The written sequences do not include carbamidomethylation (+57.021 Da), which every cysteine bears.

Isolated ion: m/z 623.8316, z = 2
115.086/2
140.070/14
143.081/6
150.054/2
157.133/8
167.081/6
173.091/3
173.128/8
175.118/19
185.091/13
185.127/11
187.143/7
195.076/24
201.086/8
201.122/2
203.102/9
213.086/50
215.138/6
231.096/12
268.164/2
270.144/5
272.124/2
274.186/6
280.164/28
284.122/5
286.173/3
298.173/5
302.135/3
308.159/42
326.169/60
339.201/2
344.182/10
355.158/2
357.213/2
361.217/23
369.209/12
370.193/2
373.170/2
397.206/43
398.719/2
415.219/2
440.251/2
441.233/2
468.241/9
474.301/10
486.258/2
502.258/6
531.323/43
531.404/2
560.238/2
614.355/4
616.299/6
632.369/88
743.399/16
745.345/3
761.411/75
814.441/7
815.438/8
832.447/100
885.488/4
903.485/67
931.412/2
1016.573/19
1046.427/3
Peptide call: ETLAAETGLSVR, 0.99
Mods: none | Chemical formula: C52H91N15O20 | Cleavages seen: 10 of 11 | Precursor neutral mass: 1245.649 Da | Residues the ladder does not order: E1-T2
Peak labels:
115.086/2 [internal AA-CO]
140.070/14 [none]
143.081/6 [internal AA]
150.054/2 [none]
157.133/8 [internal LA-CO]
167.081/6 [none]
173.091/3 [internal AE-CO]
173.128/8 [internal LS-CO]
175.118/19 [y1]
185.091/13 [none]
185.127/11 [internal LA]
187.143/7 [internal TL-CO]
195.076/24 [none]
201.086/8 [internal AE]
201.122/2 [internal LS]
203.102/9 [a2]
213.086/50 [b2-H2O]
215.138/6 [internal TL]
231.096/12 [b2]
268.164/2 [internal TLA-H2O]
270.144/5 [none]
272.124/2 [internal AAE]
274.186/6 [y2]
280.164/28 [none]
284.122/5 [internal AET-H2O]
286.173/3 [internal TLA]
298.173/5 [none]
302.135/3 [internal AET]
308.159/42 [none]
326.169/60 [b3-H2O]
339.201/2 [none]
344.182/10 [b3]
355.158/2 [none]
357.213/2 [internal TLAA]
361.217/23 [y3]
369.209/12 [none]
370.193/2 [none]
373.170/2 [internal AAET]
397.206/43 [b4-H2O]
398.719/2 [none]
415.219/2 [b4]
440.251/2 [none]
441.233/2 [none]
468.241/9 [b5-H2O]
474.301/10 [y4]
486.258/2 [b5]
502.258/6 [none]
531.323/43 [y5]
531.404/2 [none]
560.238/2 [none]
614.355/4 [y6-H2O]
616.299/6 [none]
632.369/88 [y6]
743.399/16 [y7-H2O]
745.345/3 [none]
761.411/75 [y7]
814.441/7 [y8-H2O]
815.438/8 [y8-H2O M+1]
832.447/100 [y8]
885.488/4 [none]
903.485/67 [y9]
931.412/2 [none]
1016.573/19 [y10]
1046.427/3 [none]

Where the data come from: The analysed material came from Homo sapiens. The protease used was trypsin. Acquired with HCD fragmentation.